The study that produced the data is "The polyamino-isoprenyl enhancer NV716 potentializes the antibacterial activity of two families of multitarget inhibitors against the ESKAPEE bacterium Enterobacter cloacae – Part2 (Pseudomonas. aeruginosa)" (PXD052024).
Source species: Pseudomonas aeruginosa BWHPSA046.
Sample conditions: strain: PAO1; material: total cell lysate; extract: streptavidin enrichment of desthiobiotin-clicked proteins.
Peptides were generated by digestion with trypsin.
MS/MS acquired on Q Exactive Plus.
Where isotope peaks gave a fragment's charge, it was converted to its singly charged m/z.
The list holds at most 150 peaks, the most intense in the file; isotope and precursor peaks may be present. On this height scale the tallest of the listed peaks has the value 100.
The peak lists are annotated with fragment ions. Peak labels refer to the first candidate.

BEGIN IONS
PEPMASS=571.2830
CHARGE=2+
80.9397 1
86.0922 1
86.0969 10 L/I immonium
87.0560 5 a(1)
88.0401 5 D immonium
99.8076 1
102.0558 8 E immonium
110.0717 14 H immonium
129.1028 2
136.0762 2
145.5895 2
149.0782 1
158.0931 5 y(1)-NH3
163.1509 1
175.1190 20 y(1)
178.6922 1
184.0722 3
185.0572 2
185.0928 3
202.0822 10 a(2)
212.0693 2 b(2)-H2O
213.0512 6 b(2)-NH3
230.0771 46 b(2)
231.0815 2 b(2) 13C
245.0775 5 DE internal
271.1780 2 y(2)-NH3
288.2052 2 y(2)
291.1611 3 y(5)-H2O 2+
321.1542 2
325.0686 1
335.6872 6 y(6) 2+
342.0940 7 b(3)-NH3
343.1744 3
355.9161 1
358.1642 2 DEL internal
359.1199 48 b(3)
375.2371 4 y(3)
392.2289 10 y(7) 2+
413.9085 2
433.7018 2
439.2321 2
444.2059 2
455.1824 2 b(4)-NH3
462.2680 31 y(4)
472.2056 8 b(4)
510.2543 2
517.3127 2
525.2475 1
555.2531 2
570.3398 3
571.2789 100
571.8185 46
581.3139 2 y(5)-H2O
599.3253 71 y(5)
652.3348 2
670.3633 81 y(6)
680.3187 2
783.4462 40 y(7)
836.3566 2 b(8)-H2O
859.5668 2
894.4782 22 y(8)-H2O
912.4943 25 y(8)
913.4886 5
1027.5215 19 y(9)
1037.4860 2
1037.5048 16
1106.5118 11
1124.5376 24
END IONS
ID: NDELAHSSIR
Est. probability: 0.99
Precursor mass error: -0.8 ppm; Intensity explained: 67%; Cleavages seen: 9 of 9; From protein: Cysteine desulfurase IscS (iscS, Q9HXI8)